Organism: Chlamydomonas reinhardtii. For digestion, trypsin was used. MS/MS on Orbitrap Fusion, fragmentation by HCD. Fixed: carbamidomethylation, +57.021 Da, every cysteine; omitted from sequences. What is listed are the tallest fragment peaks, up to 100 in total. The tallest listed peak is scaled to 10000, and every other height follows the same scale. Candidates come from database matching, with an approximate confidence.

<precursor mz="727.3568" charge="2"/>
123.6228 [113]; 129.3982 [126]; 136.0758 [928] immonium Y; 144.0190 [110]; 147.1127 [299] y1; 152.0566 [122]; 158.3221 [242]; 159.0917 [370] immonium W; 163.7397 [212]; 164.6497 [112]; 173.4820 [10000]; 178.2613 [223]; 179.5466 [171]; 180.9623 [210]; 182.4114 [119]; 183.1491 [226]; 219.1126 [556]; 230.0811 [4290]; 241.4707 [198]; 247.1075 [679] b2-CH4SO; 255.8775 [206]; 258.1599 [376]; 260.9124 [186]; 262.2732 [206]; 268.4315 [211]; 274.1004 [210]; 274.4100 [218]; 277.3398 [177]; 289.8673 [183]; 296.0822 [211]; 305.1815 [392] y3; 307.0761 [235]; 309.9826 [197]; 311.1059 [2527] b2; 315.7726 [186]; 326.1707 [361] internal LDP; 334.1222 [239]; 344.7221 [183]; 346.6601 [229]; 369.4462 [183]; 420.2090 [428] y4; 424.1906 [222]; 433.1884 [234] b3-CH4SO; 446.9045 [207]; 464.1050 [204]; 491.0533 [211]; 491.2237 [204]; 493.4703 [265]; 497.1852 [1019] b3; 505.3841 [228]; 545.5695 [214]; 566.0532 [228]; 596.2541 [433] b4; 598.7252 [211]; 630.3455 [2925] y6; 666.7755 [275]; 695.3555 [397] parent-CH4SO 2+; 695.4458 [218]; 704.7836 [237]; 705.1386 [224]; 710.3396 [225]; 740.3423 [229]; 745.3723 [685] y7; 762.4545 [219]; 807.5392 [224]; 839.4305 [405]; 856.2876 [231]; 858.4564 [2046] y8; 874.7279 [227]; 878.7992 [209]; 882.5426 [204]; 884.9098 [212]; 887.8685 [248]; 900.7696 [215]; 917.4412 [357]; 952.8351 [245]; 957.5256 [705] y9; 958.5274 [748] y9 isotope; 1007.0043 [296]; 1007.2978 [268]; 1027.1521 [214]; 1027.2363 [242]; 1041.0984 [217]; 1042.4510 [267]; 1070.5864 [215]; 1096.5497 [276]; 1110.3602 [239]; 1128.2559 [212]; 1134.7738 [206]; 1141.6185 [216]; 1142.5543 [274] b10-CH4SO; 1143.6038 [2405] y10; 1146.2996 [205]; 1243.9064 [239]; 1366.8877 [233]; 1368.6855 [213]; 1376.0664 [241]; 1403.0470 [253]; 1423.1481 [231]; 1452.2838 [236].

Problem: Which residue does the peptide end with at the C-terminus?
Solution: Lysine (K)

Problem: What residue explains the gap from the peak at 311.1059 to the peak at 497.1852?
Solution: The difference is 186.0793, which corresponds to tryptophan (W), residue mass 186.0793.

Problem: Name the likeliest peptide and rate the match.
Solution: YM(+15.99)WVLDPIDGTK
How sure: 99%

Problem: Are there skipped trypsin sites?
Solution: No.